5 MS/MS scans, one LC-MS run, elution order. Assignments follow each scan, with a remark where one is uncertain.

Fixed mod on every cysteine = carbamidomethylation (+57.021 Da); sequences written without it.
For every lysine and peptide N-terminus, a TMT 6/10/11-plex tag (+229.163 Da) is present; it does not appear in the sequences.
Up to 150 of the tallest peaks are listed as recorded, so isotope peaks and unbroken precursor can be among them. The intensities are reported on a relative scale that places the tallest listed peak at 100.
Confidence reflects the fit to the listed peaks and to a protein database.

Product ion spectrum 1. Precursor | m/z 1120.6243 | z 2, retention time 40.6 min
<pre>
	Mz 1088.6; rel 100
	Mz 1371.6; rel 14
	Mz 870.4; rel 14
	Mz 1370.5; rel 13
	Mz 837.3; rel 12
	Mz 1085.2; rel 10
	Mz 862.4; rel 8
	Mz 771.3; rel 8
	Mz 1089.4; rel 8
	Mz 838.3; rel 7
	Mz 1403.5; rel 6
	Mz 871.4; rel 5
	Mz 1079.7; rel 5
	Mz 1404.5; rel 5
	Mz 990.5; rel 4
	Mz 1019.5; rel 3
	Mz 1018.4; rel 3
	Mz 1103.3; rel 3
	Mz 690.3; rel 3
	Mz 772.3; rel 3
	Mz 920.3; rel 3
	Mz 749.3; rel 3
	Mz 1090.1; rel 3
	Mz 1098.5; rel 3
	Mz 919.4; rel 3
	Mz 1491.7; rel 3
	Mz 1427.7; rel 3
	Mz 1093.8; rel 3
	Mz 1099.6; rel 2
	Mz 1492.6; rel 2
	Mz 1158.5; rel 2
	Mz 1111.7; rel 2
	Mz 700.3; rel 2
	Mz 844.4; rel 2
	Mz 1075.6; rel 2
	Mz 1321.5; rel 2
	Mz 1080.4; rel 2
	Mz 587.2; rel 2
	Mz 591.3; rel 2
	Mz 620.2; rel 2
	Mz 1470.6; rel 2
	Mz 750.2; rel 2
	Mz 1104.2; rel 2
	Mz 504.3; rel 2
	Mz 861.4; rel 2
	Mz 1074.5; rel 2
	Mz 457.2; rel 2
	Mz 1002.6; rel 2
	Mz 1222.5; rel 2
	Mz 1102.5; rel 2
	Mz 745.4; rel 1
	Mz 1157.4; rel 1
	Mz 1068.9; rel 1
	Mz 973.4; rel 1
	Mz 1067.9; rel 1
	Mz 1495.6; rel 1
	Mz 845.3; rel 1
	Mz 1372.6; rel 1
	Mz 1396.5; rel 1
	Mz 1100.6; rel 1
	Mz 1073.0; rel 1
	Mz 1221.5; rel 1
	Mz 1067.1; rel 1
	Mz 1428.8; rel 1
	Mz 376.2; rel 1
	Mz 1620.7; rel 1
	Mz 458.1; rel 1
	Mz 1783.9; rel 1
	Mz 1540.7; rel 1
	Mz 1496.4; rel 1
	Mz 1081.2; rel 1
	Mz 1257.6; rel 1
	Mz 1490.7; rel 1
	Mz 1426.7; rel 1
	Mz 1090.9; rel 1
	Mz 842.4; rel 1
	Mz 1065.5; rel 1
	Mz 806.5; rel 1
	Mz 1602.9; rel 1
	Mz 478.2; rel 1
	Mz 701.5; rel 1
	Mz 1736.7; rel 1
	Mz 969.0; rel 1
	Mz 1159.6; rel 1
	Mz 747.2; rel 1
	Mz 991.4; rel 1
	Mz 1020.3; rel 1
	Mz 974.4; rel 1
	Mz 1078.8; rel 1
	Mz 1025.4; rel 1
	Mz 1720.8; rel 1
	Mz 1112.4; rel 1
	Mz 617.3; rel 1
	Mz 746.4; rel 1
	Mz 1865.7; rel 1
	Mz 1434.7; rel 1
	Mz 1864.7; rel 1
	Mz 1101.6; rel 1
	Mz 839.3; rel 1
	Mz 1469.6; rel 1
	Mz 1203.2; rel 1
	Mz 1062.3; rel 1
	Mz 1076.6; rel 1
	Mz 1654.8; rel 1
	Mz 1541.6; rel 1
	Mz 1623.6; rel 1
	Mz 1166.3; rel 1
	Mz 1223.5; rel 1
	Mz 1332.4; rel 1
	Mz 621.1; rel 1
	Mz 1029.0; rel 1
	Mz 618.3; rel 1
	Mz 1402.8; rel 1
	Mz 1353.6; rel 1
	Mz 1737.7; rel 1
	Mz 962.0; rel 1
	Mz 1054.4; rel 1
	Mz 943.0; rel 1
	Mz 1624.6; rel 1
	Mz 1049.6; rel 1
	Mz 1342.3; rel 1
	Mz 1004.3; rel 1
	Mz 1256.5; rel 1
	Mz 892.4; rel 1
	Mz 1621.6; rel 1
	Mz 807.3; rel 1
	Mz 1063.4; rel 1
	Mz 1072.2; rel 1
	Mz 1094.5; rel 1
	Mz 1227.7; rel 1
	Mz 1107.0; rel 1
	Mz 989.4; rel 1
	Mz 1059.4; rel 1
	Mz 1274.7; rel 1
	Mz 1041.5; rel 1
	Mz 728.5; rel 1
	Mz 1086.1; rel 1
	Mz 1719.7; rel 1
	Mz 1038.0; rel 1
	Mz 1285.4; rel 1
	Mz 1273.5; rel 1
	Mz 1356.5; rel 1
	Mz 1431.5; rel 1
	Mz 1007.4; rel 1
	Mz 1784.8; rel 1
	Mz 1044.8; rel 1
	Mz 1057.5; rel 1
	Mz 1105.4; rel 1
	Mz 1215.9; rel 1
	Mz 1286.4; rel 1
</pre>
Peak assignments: no ion series assigned
Leading candidate: none found
Measured neutral mass: 2239.234 Da

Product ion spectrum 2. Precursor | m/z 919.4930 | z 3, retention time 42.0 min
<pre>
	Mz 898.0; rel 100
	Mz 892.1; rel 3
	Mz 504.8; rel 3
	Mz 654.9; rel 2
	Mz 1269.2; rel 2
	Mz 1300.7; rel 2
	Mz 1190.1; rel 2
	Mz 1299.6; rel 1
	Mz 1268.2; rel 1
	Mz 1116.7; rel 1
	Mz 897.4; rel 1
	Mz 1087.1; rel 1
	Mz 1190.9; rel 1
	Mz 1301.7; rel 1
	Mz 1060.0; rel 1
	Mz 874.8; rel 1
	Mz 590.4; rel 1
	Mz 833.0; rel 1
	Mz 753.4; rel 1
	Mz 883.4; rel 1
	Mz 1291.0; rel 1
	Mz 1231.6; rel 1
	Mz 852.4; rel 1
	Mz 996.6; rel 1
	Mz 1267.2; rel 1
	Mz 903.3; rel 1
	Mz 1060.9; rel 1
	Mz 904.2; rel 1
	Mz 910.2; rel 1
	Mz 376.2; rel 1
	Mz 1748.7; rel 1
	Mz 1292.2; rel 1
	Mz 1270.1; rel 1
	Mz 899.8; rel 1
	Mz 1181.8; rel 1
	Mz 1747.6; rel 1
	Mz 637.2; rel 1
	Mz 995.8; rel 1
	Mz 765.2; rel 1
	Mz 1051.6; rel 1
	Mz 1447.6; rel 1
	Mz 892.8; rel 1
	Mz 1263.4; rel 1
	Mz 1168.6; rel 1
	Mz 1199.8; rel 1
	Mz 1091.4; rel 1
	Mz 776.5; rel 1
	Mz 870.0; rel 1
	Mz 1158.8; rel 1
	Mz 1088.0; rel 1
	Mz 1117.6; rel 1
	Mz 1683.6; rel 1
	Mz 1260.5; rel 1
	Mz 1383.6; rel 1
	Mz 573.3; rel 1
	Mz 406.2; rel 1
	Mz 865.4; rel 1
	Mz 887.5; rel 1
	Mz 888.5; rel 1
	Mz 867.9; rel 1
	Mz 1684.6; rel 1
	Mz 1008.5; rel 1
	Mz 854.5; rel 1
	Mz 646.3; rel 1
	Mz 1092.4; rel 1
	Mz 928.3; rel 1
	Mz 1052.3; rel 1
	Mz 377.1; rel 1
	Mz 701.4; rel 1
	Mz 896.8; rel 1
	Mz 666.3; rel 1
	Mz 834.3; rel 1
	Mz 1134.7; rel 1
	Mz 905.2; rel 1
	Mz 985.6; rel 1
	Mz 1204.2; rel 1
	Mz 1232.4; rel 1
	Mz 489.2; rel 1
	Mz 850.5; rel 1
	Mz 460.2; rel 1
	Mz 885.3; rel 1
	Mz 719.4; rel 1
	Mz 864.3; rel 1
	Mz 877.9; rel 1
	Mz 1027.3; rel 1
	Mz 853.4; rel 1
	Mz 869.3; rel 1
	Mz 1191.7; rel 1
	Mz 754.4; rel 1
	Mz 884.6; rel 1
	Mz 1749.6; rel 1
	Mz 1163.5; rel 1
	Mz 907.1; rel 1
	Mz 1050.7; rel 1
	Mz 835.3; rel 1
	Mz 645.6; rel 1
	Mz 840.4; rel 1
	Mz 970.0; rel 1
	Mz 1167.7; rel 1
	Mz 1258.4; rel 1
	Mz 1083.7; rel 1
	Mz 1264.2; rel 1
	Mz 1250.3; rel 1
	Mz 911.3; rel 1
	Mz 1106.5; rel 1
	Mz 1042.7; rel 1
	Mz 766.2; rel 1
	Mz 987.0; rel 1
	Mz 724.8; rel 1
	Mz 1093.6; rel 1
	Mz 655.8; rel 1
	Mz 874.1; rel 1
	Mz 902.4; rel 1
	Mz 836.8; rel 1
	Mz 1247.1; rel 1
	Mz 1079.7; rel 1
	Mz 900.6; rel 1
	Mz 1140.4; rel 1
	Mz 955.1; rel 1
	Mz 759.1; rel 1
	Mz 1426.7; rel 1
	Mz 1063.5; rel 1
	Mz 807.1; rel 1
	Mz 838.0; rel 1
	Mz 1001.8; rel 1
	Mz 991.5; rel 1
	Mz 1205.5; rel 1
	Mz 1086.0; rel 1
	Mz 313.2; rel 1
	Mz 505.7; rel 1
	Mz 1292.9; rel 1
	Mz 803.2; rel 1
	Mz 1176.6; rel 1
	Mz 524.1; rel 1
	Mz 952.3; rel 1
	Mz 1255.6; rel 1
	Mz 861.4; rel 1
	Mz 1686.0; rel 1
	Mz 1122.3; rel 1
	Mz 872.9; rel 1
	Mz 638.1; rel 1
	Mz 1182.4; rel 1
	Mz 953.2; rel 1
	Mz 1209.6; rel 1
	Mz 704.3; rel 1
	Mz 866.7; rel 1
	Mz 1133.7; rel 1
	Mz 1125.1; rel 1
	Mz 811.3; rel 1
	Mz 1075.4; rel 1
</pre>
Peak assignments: 504.8 y6++; 654.9 y9++
Leading candidate: M[Oxidation]FLQYYLNEQGDRVYTLK with an M+1 precursor - toss-up
Measured neutral mass: 2755.457 Da (M+1 peak)

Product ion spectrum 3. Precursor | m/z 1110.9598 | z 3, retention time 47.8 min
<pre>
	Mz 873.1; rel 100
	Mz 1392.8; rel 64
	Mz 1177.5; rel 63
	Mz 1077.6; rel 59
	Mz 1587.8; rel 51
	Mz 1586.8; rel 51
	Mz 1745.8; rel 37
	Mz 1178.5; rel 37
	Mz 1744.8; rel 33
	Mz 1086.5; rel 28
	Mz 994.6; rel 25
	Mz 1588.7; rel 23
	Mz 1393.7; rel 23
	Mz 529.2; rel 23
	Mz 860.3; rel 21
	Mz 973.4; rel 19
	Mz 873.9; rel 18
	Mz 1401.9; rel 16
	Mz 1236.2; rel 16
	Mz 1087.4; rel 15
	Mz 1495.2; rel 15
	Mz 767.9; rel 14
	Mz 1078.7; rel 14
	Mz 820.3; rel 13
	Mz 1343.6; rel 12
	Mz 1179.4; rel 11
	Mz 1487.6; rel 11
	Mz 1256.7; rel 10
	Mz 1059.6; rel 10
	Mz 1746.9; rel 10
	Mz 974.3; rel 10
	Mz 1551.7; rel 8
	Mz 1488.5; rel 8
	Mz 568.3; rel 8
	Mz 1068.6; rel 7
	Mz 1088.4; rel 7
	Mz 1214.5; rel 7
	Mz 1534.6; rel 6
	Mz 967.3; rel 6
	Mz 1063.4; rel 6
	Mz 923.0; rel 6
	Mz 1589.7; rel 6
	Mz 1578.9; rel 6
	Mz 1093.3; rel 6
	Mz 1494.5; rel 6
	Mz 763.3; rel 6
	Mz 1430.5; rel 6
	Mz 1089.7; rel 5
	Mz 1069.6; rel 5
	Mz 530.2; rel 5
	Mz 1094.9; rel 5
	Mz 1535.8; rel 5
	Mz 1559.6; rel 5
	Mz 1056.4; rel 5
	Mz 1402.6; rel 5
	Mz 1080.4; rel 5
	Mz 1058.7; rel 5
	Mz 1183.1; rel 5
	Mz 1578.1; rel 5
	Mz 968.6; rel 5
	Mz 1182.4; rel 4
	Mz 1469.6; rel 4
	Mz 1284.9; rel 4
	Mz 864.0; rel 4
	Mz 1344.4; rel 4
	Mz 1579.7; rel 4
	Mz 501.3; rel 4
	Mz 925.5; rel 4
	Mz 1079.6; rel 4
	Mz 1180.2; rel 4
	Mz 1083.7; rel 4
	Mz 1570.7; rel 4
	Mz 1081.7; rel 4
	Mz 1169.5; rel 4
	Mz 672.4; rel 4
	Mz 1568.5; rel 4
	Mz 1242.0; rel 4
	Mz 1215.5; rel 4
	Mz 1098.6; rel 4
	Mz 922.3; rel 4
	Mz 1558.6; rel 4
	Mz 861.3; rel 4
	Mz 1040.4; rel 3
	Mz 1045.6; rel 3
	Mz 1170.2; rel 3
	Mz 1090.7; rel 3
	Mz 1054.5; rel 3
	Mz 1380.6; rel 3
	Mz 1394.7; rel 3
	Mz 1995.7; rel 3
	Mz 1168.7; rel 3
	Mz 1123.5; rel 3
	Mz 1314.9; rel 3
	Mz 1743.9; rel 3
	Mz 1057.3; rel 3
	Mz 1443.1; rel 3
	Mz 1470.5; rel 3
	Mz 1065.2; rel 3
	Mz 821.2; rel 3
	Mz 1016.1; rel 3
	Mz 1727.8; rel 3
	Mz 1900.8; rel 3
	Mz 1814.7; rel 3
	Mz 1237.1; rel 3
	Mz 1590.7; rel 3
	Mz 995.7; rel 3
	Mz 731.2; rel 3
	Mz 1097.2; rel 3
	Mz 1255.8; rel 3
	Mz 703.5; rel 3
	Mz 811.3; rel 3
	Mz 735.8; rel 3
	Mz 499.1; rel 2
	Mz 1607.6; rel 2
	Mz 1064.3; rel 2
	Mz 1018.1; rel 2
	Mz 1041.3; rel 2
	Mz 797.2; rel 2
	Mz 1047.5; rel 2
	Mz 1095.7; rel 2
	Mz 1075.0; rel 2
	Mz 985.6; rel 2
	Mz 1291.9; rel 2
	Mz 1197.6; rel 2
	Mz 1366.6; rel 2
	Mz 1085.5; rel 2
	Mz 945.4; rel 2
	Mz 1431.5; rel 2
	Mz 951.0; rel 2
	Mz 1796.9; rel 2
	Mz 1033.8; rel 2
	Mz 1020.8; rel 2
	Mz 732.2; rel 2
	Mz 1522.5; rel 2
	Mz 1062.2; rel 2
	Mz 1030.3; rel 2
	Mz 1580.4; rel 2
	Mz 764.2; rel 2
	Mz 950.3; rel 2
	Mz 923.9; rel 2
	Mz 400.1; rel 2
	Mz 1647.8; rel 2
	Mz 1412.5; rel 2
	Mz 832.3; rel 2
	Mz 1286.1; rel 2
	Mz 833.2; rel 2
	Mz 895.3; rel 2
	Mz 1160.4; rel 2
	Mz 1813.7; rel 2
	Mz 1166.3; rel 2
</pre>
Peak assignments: 400.1 b2; 501.3 a3; 529.2 b3; 530.2 b3 M+1; 731.2 b4; 763.3 y7; 764.2 y7 M+1; 767.9 y12++; 820.3 y8; 821.2 y8 M+1; 860.3 b5; 861.3 b5 M+1; 873.1 y14++; 951.0 y16++; 967.3 y9; 973.4 b6; 974.3 b6 M+1; 994.6 y17++; 1059.6 y18++; 1077.6 b15++; 1080.4 y10; 1086.5 b7; 1087.4 b7 M+1; 1177.5 y11; 1178.5 y11 M+1; 1214.5 b8; 1215.5 b8 M+1; 1236.2 y21++; 1343.6 b9; 1344.4 b9 M+1; 1392.8 y23-H2O++; 1401.9 y23++; 1443.1 b22++; 1487.6 b11; 1488.5 b11 M+1; 1495.2 y25++; 1586.8 b12; 1587.8 b12 M+1; 1647.8 y13; 1744.8 y14; 1745.8 y14 M+1; 1796.9 b14
Leading candidate: IGEW[Oxidation]ELIQESGVPLKPLFGPGYTGIR - likely
Measured neutral mass: 3329.858 Da

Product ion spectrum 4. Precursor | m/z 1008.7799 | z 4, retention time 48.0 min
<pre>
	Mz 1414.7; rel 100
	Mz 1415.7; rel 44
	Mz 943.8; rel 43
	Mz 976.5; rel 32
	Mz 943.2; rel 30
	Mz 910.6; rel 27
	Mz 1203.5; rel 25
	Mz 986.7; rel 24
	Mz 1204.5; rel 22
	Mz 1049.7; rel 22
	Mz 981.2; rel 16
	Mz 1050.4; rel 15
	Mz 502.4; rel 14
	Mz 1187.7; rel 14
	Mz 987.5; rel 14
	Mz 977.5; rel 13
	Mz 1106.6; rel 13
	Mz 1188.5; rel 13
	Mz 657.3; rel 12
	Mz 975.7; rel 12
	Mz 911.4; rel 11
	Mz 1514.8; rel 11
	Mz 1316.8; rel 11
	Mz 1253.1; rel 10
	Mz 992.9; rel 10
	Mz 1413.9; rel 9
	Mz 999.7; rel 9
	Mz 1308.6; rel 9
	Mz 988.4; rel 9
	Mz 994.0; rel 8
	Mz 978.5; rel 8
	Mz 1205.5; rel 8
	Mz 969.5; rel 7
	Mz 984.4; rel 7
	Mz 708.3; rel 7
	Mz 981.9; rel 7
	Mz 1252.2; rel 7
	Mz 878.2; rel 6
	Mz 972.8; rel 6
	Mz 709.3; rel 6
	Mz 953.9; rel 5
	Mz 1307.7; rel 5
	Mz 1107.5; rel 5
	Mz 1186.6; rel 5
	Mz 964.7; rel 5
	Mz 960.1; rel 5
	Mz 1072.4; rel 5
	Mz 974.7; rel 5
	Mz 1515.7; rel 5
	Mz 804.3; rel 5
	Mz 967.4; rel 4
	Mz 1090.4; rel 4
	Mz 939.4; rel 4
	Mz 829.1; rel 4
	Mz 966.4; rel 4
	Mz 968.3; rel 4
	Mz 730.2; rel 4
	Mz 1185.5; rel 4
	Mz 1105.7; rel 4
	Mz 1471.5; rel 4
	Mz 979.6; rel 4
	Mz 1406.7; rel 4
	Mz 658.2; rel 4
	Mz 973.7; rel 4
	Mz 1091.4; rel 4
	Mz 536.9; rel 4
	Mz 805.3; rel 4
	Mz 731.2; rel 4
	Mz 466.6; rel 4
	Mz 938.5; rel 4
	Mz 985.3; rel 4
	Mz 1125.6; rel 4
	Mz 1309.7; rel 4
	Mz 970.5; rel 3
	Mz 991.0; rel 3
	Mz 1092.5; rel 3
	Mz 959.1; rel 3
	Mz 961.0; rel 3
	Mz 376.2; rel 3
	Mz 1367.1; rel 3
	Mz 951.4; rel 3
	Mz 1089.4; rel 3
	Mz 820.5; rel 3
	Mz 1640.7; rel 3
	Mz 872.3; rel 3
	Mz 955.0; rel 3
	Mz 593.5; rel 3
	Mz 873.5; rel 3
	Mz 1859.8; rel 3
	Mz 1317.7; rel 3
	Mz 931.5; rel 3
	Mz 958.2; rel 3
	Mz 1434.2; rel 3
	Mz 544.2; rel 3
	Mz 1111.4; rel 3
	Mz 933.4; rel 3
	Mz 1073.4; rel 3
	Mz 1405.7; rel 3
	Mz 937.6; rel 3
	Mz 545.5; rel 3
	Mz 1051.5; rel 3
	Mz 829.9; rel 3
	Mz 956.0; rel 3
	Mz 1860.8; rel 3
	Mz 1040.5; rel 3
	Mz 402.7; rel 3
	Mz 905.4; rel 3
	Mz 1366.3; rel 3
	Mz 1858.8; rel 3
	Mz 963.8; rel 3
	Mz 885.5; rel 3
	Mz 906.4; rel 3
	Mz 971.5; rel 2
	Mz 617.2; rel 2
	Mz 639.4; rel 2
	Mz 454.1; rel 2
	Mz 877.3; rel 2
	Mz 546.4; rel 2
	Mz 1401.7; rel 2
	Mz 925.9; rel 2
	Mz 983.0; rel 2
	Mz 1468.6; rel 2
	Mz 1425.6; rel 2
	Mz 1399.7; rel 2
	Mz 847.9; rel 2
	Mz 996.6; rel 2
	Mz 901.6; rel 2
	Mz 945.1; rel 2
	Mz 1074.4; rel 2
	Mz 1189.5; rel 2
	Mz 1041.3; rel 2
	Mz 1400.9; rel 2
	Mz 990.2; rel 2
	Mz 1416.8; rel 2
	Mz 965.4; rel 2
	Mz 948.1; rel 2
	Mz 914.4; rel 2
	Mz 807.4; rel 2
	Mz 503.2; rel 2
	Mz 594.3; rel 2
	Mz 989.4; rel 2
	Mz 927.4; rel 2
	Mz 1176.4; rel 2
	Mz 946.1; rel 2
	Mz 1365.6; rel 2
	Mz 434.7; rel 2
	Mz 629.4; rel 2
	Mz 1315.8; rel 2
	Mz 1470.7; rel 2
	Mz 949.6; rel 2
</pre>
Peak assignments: 502.4 b7++; 544.2 b3; 657.3 b4; 658.2 b4 M+1; 910.6 y13++; 943.8 y21+++; 981.2 y22+++; 1049.7 y15++; 1187.7 y17++; 1203.5 b9; 1204.5 b9 M+1; 1252.2 y18++; 1316.8 y19++; 1366.3 y20++; 1399.7 b11; 1400.9 b11 M+1; 1414.7 y21++; 1514.8 y23++
Leading candidate: LNSIM[Oxidation]QASLPVQ[Deamidated]EYLFMPFDQAHKQYETAR with an M+1 precursor - toss-up; alternatively LNSIM[Oxidation]QASLPVQEYLFMPFDQAHKQ[Deamidated]YETAR with an M+1 precursor - long shot; alternatively LNSIM[Oxidation]QASLPVQEYLFMPFDQ[Deamidated]AHKQYETAR with an M+1 precursor - long shot; alternatively LNSIM[Oxidation]QASLPVQEYLFMPFDQAHKQYETAR with an M+2 precursor - long shot
The 1 Da shift has two readings: isotope or deamidation.
Measured neutral mass: 4031.090 Da (M+1 peak)

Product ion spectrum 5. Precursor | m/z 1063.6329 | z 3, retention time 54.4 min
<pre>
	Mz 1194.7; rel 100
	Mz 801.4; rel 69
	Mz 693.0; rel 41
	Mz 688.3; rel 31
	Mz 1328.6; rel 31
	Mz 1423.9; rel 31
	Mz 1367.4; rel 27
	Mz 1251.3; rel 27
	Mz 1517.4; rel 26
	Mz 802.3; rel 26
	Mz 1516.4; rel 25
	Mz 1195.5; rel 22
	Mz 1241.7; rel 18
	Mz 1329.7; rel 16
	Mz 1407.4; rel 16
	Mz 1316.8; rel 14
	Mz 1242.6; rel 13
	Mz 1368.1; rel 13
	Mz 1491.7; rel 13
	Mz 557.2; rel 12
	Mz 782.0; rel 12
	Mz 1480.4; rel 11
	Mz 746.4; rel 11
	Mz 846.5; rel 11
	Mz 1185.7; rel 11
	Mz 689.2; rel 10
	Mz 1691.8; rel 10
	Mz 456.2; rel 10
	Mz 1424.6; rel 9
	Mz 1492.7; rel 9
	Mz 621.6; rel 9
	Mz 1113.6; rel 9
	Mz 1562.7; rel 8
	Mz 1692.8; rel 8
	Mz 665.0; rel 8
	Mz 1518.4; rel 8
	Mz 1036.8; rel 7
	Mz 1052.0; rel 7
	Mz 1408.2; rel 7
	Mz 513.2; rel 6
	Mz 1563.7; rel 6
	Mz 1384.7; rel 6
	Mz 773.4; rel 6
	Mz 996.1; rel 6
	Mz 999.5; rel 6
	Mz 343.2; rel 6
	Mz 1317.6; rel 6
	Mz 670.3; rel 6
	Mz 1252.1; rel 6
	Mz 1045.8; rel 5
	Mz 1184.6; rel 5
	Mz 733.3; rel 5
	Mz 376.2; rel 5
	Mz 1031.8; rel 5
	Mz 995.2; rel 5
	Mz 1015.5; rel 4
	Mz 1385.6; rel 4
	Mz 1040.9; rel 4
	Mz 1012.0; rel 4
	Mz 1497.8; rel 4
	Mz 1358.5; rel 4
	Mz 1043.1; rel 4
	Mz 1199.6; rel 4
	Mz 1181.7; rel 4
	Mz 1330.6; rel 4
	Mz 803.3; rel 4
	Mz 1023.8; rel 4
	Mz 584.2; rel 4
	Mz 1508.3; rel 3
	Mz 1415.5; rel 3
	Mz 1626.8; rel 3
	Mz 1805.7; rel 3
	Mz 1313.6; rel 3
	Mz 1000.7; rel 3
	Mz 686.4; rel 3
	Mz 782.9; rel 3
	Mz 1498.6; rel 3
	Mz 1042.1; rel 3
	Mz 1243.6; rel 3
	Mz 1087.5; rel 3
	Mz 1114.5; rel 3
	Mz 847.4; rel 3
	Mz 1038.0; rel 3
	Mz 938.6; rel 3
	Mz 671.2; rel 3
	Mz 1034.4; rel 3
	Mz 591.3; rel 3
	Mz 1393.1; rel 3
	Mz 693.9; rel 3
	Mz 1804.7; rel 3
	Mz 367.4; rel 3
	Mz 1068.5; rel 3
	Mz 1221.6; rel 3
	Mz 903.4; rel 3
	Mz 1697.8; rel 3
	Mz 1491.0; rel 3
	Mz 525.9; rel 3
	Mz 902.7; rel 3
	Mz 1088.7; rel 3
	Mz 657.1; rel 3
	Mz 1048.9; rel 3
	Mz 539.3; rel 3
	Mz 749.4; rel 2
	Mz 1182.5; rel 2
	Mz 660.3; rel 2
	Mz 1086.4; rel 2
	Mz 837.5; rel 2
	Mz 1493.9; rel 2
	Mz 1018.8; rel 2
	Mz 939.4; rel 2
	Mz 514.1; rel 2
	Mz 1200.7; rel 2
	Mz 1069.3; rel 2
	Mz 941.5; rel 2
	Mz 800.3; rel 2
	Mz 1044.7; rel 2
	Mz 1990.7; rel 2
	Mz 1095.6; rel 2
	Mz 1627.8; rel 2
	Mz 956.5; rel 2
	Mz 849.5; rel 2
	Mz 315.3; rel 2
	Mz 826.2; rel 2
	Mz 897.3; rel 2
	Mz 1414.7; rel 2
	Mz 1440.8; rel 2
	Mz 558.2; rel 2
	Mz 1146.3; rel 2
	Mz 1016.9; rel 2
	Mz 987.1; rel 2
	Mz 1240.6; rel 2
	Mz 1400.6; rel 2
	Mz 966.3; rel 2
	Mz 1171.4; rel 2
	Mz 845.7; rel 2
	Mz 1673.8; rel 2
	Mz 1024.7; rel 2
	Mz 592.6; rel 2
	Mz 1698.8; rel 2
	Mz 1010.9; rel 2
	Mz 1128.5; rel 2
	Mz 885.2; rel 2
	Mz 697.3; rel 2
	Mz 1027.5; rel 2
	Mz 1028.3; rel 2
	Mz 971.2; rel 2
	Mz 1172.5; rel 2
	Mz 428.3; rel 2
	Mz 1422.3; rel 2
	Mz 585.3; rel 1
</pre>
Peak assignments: 343.2 b1; 376.2 y1; 456.2 b2; 539.3 b3-H2O; 557.2 b3; 558.2 b3 M+1; 621.6 y8++; 660.3 a4; 670.3 b4-H2O; 671.2 b4-H2O M+1; 688.3 b4; 689.2 b4 M+1; 693.0 b11++; 733.3 y2; 746.4 y10++; 749.4 b12++; 782.0 y11++; 801.4 b5; 802.3 b5 M+1; 846.5 y3; 847.4 y3 M+1; 938.6 y14++; 999.5 b7; 1052.0 y16++; 1068.5 b8-H2O; 1069.3 b8-H2O M+1; 1113.6 y6; 1114.5 y6 M+1; 1184.6 y7; 1185.7 y19-H2O++; 1194.7 y19++; 1199.6 b9; 1200.7 b9 M+1; 1241.7 y8; 1242.6 y8 M+1; 1251.3 y20++; 1313.6 b10; 1316.8 y21++; 1328.6 y9; 1329.7 y9 M+1; 1367.4 y22++; 1384.7 b11; 1385.6 b11 M+1; 1407.4 b23++; 1423.9 y23++; 1491.7 y10; 1492.7 y10 M+1; 1497.8 b12; 1498.6 b12 M+1; 1562.7 y11; 1563.7 y11 M+1; 1626.8 b13; 1627.8 b13 M+1; 1691.8 y12; 1692.8 y12 M+1; 1697.8 b14; 1698.8 b14 M+1
Leading candidate: IITMLPTSINAIEAYSGAN[Ammonia-loss]GILKK - likely
Measured neutral mass: 3187.877 Da

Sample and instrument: The origin of the sample is Homo sapiens. Enzymatic digestion was performed using trypsin. Instrument: Orbitrap Fusion Lumos, CID. Fragments were measured at unit resolution, so match them within 0.5 m/z.